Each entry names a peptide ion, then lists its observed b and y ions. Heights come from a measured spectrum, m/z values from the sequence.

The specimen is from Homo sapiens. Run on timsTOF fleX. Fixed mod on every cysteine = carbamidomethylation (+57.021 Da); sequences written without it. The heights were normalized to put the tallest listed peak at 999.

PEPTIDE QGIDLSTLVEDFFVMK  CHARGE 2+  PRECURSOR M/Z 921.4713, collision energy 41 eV
828.446 Th / 873 "b8"
915.428 Th / 999 "y7"
927.515 Th / 266 "b9"
1014.496 Th / 911 "y8"
1056.557 Th / 190 "b10"
1127.581 Th / 164 "y9"
1171.584 Th / 619 "b11"
1228.628 Th / 392 "y10"

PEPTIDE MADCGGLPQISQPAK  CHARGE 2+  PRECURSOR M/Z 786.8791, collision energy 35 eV
868.489 Th / 999 "y8"
930.381 Th / 518 "b9"
981.573 Th / 856 "y9"
1038.594 Th / 803 "y10"
1043.465 Th / 178 "b10"
1095.616 Th / 839 "y11"
1130.497 Th / 375 "b11"

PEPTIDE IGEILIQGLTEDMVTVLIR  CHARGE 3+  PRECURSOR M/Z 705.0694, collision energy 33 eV
767.466 Th / 999 "b7"
831.512 Th / 155 "y7"
937.572 Th / 366 "b9"
946.539 Th / 718 "y8"
1038.619 Th / 591 "b10"
1075.582 Th / 408 "y9"
1176.629 Th / 155 "y10"

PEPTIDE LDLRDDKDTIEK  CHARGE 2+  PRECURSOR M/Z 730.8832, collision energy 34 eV
733.409 Th / 377 "y6"
848.436 Th / 802 "y7"
963.463 Th / 164 "y8"
971.479 Th / 999 "b8"
1072.527 Th / 360 "b9"

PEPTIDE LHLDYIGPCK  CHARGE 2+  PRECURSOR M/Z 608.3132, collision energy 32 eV
755.409 Th / 86 "b6"
852.392 Th / 24 "y7"
909.483 Th / 71 "b8"
965.476 Th / 999 "y8"
1102.535 Th / 34 "y9"

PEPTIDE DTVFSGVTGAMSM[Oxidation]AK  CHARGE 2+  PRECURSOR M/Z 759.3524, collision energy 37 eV
316.150 Th / 171 "b3"
711.316 Th / 63 "y7"
864.410 Th / 152 "b9"
911.432 Th / 348 "y9"
968.454 Th / 999 "y10"
1055.486 Th / 594 "y11"
1202.554 Th / 512 "y12"
1402.671 Th / 82 "y14"